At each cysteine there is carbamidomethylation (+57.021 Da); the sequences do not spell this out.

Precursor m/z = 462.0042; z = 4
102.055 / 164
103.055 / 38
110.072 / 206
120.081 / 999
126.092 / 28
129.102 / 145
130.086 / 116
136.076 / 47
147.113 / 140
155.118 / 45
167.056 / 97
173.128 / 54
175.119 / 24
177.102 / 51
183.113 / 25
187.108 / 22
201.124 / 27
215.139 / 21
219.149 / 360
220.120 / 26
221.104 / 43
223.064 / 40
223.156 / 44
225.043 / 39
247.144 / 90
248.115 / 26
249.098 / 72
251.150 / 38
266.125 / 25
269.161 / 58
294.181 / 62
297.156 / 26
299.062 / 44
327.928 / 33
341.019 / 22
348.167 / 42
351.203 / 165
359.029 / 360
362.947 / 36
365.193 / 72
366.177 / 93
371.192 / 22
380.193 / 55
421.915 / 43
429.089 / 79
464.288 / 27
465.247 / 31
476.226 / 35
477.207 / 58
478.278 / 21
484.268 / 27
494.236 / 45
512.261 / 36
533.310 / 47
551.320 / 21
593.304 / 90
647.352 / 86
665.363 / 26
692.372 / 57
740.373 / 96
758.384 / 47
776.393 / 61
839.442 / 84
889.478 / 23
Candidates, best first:
  VFVQHIDVLENSLGFK - 99%
Theoretical neutral mass: 1843.9832 Da | Error: +2.4 ppm | Bond coverage: 8 of 15 | Observed mass: 1843.988 Da | Stretches of unproven order: V1-F2, V3-D7, V8-E10
Matched peaks: 147.113 -> y1 +K, 294.181 -> y2 +F, 351.203 -> y3 +G, 464.288 -> y4 +L, 551.320 -> y5 +S, 665.363 -> y6 +N, 247.144 -> b2 +VF, 839.442 -> b7, 129.102 -> y1-18, 130.086 -> y1-17, 533.310 -> y5-18, 647.352 -> y6-18, 776.393 -> y7-18, 889.478 -> y8-18, 219.149 -> a2, 173.128 -> internal SL-28, 183.113 -> internal SL-18, 201.124 -> internal SL, 223.156 -> internal HI-28, 251.150 -> internal HI, 266.125 -> internal QH, 365.193 -> internal VQH, 366.177 -> internal HID, 465.247 -> internal HIDV, 478.278 -> internal VQHI, 494.236 -> internal QHID, 512.261 -> internal FVQH, 102.055 -> imm(E), 110.072 -> imm(H), 120.081 -> imm(F)

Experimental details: Species: Rattus norvegicus. Conditions of this sample: method: nanoLC-MS/MS, data-dependent acquisition, label-free. Digestion enzyme: trypsin.